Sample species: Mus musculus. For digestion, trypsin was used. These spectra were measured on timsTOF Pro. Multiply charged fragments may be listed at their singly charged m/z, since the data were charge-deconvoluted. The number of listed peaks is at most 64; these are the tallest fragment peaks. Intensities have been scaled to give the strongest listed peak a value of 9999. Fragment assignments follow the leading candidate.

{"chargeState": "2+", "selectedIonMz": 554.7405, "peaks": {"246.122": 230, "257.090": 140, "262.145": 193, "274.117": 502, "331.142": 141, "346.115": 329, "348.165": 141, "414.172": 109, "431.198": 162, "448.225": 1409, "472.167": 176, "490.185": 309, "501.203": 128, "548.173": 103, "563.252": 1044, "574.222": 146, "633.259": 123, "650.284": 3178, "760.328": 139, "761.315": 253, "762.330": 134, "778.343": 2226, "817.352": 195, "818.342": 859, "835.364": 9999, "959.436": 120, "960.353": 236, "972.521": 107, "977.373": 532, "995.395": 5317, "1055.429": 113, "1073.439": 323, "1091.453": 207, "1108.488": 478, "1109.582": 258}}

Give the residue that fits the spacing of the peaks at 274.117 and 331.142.
Gap 57.025: glycine (G), residue mass 57.021.

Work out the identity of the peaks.
262.145 is y2, 448.225 is y3, 563.252 is y4, 650.284 is y5, 778.343 is y6, 835.364 is y7, 995.395 is y8, 274.117 is b2, 331.142 is b3, 431.198 is y3-NH3, 633.259 is y5-NH3, 760.328 is y6-H2O, 761.315 is y6-NH3, 817.352 is y7-H2O, 818.342 is y7-NH3, 977.373 is y8-H2O, 246.122 is a2, 346.115 is int(C[+57.0215]GQ)

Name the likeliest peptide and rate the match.
LC[+57.0215]GQSDWSR - firm, 99%